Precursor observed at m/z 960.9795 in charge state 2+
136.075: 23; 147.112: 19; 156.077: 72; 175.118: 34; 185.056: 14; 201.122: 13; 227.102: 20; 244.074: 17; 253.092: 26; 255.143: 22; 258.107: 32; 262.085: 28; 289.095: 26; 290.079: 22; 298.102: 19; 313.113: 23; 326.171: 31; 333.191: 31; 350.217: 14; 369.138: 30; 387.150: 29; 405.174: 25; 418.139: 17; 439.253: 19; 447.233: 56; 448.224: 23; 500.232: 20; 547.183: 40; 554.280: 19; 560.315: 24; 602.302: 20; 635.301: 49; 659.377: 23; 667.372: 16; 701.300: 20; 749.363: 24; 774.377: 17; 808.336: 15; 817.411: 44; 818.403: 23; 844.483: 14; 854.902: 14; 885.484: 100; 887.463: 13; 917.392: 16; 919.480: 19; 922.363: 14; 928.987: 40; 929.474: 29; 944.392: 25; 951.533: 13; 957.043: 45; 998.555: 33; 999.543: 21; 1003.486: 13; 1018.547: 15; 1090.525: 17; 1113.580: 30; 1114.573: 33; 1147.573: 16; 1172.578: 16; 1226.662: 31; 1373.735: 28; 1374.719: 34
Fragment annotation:
y1 156.077
y2 255.143
y7 774.377
y11 1172.578
y15^2 854.902
b3 350.217
b5 602.302
b6 749.363
b8 919.480
b9 1018.547
b10 1147.573
b4-H2O 447.233
p-CH4SO^2 928.987
Leading candidate: VIHDHFGIVEGLM(ox)TTVH
Conf.: firm
Other candidates: none in contention
Modifications: oxidation on M13 | Error: -6.2 ppm | Explained intensity: 21% | Backbone bonds with an ion: 9 of 16 | Termini: one end was not made by the enzyme | Order not shown by the fragments: V1-I2, D4-H5, G7-I8, G11-T15

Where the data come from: Derived from Bos taurus. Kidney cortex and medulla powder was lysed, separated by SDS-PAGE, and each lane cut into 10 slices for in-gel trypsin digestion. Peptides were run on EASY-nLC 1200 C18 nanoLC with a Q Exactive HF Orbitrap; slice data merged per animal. Recorded for this sample: strain: German Holstein; material: kidney cortex and medulla; medium: total mixed ration, 15% crude protein. The protein sample was treated with trypsin for digestion. Analysis was carried out on Q Exactive HF.